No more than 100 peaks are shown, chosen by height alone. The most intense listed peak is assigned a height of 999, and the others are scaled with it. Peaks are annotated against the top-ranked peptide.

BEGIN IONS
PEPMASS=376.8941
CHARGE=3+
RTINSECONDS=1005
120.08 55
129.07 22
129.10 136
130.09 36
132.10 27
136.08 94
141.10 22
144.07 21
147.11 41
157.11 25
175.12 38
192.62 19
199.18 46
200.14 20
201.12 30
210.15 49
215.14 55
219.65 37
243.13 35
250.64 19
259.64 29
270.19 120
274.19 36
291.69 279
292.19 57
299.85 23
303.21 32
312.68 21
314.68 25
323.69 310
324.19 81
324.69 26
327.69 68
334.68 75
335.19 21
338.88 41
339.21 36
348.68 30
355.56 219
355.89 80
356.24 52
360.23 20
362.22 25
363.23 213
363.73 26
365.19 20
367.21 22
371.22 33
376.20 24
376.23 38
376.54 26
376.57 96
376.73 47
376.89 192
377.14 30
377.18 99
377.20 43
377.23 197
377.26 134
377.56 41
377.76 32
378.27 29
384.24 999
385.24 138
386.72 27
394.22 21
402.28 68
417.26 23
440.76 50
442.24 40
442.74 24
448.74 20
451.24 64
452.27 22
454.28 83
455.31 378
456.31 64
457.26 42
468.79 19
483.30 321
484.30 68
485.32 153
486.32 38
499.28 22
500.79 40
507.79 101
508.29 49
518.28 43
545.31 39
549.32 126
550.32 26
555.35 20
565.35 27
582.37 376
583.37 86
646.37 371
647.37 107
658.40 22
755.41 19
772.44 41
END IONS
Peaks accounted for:
- 147.11: y1
- 303.21: y2
- 402.28: y3
- 549.32: y4
- 646.37: y5
- 323.69: y5 2+
- 270.19: b2
- 384.24: b3
- 192.62: b3 2+
- 483.30: b4
- 129.10: y1-H2O
- 130.09: y1-NH3
- 485.32: y4-CH4SO
- 582.37: y5-CH4SO
- 291.69: y5-CH4SO 2+
- 367.21: b3-NH3
- 356.24: a3
- 455.31: a4
- 355.56: parent-CH4SO 3+
- 371.22: parent-NH3 3+
- 376.89: parent 3+
- 292.19: y5-CH4SO 2+ isotope
- 324.19: y5 2+ isotope
- 324.69: y5 2+ 2nd isotope
- 355.89: parent-CH4SO 3+ isotope
- 385.24: b3 isotope
- 456.31: a4 isotope
- 484.30: b4 isotope
- 486.32: y4-CH4SO isotope
- 550.32: y4 isotope
- 583.37: y5-CH4SO isotope
- 647.37: y5 isotope
Possible identities:
1. RINVPM[Oxidation]VRK	99%
Chemical formula: C48H89N17O12S
Monoisotopic mass: 1127.6597 Da
Share of listed intensity explained: 63%
Bond coverage: 7 of 8
Organism: Homo sapiens
Stretches of unproven order: R1-I2
Another precursor seems to contribute: ILENIQRNK/3 at m/z 376.56, with y3 417.26, y4 545.31, y5 658.40, y6 772.44

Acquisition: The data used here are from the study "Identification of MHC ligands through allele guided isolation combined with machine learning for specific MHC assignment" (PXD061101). Origin (species): Homo sapiens. Experimental condition: strain: LP-1; material: cell line MHC class I immunopeptides; extract: 50% acetonitrile C18 elution. Protease: none. For these measurements the instrument was Q Exactive and fragmentation was done by HCD.